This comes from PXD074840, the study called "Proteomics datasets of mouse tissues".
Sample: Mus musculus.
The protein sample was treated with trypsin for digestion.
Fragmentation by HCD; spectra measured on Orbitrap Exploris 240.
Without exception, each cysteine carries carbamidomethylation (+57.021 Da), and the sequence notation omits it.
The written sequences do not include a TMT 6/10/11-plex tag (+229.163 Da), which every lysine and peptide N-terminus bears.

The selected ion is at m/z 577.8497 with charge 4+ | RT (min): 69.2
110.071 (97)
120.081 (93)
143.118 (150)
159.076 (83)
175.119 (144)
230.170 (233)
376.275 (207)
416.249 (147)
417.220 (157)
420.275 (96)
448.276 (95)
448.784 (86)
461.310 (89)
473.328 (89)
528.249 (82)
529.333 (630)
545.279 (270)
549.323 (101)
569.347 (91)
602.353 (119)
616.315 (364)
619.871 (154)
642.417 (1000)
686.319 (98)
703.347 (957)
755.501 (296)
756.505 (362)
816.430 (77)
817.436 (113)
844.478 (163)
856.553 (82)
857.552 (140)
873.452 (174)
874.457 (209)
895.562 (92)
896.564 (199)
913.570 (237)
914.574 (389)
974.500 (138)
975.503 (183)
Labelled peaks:
whole tag	230.170
y1	376.275
y4 2+	461.310
y6 2+	569.347
b3	602.353
y7 2+	619.871
b5	844.478
Proposed peptide: MQLLEIITTDKTSK (prob. 0.90)
PTMs: only the fixed ones; Chemical formula: C94[13C]12H185N20[15N]3O30S; Intensity explained: 12%; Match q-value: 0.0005; Source protein: Trifunctional enzyme subunit alpha, mitochondrial (Hadha, Q8BMS1); Position in protein: 506-519; Taxon: Mus musculus; Stretches of unproven order: M1-L3, L4-E5, T9-D10, K11-S13
Likely also present: WLLLTGISAQQNR (3+), giving y1 175.119, y3 417.220, b2 529.333, y4 545.279, y5 616.315, b3 642.417, y6 703.347, b4 755.501, y7 816.430, b5 856.553, y8 873.452, b6 913.570, y9 974.500